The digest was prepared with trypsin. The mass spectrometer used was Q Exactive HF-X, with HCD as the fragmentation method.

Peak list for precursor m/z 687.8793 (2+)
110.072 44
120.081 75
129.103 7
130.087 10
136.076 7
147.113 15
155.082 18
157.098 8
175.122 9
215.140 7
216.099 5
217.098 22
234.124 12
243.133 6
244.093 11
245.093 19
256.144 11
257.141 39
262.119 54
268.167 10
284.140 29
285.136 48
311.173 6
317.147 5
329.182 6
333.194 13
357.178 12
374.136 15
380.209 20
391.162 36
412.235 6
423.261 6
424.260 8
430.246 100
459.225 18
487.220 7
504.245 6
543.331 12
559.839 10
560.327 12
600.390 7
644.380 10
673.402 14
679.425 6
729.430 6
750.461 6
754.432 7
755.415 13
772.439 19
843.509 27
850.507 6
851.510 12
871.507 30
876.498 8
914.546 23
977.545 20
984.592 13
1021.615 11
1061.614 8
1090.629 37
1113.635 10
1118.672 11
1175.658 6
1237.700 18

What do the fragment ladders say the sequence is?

The precursor is at m/z 687.8793, its charge is 2+, and its neutral mass is 1373.744 Da.

y ladder, read from the C-terminal end, beginning with water plus a proton (19.018):
y1 147.113: +128.095 = K
y2 333.194: +186.081 = W
y3 430.246: +97.052 = P
y4 543.331: +113.085 = L/I
y5 644.380: +101.049 = T
y6 772.439: +128.059 = Q
y7 871.507: +99.068 = V
y8 984.592: +113.085 = L/I
y9 1113.635: +129.043 = E
Whole peptide (MH+) minus the last y ion: 261.12 = a gap that could be F + N

The b-ion series, read from the N-terminus, with a start of 1.007 (one proton):
b2 262.119: +261.112 = a gap that could be F + N
b3 391.162: +129.043 = E
b4 504.245: +113.083 = L/I

Reading, N- to C-terminus: [261.112]ELVQTLPWK (unresolved stretches are given as masses). L stands for leucine or isoleucine, which have the same mass.

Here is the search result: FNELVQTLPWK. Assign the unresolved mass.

261.112: FN, 261.111 by calculation
Calculated mass 1373.734 Da; observed 1373.744 Da.

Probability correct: 99%
Ions assigned: {"Imm-F": 120.081, "y(1)-H2O": 129.103, "y(1)-NH3": 130.087, "y(1)": 147.113, "TL internal": 215.140, "NE-CO internal": 216.099, "a(2)": 234.124, "EL internal": 243.133, "NE internal": 244.093, "b(2)-NH3": 245.093, "PW-CO internal": 256.144, "b(2)": 262.119, "PW internal": 284.140, "VQT-H2O internal": 311.173, "VQT internal": 329.182, "y(2)": 333.194, "NEL internal": 357.178, "b(3)-NH3": 374.136, "b(3)": 391.162, "y(3)-H2O": 412.235, "y(3)": 430.246, "b(4)-NH3": 487.220, "b(4)": 504.245, "y(4)": 543.331, "y(5)": 644.380, "y(6)-H2O": 754.432, "y(6)-NH3": 755.415, "y(6)": 772.439, "y(7)": 871.507, "y(8)": 984.592, "y(9)": 1113.635}